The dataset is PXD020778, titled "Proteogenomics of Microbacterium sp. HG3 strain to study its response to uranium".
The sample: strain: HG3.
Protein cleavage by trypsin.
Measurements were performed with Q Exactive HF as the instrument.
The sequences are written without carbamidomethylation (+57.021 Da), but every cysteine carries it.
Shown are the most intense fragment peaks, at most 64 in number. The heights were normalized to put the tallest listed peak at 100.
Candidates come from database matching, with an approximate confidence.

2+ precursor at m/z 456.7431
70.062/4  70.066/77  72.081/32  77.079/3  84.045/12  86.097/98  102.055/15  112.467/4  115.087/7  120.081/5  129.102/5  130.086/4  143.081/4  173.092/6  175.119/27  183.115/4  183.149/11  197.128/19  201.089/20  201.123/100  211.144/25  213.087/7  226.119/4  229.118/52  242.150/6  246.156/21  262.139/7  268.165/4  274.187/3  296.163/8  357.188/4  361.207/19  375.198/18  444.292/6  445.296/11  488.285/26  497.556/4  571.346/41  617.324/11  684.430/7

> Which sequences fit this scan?
(-17.03)-QLAELEAR
Reliability: very high, 99%

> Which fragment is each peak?
175.12 [y1]; 246.16 [y2]; 375.20 [y3]; 488.29 [y4]; 617.32 [y5]; 296.16 [b3]; 357.19 [y3-H2O]; 84.05 [a1]; 197.13 [a2]; 268.17 [a3]; 86.10 [imm(L/I)]; 102.06 [imm(E)]

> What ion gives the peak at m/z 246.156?
m/z 246.156 corresponds to y2, i.e. the last 2 residues (AR), charge 1+.

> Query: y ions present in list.
y1, y2, y3, y4 and y5.

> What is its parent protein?
AAA domain-containing protein (F6W70_00990, A0AAD3ZYJ2, Microbacterium maritypicum), residues 310 to 317; it is shared, with other genes numbering 1.